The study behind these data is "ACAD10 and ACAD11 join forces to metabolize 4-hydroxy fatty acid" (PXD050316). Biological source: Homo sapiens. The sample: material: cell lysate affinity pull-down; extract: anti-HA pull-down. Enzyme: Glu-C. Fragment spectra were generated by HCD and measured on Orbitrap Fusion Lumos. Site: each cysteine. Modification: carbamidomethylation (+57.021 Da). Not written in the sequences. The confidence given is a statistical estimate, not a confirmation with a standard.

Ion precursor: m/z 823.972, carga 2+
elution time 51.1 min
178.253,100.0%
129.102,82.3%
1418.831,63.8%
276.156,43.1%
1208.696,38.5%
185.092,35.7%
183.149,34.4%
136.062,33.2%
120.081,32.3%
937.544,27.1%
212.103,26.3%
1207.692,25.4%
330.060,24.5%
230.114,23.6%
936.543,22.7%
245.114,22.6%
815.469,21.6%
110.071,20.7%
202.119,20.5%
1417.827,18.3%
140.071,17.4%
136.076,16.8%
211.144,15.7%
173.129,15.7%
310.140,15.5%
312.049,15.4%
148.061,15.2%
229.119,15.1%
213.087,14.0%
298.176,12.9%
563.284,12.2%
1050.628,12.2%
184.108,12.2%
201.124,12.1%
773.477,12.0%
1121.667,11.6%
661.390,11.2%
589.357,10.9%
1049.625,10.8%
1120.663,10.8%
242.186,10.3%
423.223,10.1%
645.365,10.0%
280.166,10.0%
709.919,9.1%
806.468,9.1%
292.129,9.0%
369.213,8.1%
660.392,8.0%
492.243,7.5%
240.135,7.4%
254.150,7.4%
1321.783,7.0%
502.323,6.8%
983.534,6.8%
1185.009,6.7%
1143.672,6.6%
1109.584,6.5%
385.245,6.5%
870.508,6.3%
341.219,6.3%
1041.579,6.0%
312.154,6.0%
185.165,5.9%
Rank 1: QTPLSALYLASLIKE, probability 0.99
Mods: none; Calculated mass: 1645.9291 Da; Backbone bonds with an ion: 11 of 14; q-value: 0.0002; Organism: Homo sapiens; Precursor neutral mass: 1645.929 Da
Labelled peaks: 136.076 = immonium Y | 148.061 = y1 | 202.119 = a2 | 212.103 = b2-H2O | 213.087 = b2-NH3 | 230.114 = b2 | 276.156 = y2 | 280.166 = int. PLS-H2O | 298.176 = int. PLS | 310.140 = b3-NH3 | 369.213 = int. PLSA | 385.245 = int. LSAL | 423.223 = b4-NH3 | 502.323 = y4 | 589.357 = y5 | 645.365 = int. PLSALY | 660.392 = y6 | 773.477 = y7 | 936.543 = y8 | 937.544 = y8 iso1 | 1049.625 = y9 | 1050.628 = y9 iso1 | 1120.663 = y10 | 1121.667 = y10 iso1 | 1207.692 = y11 | 1417.827 = y13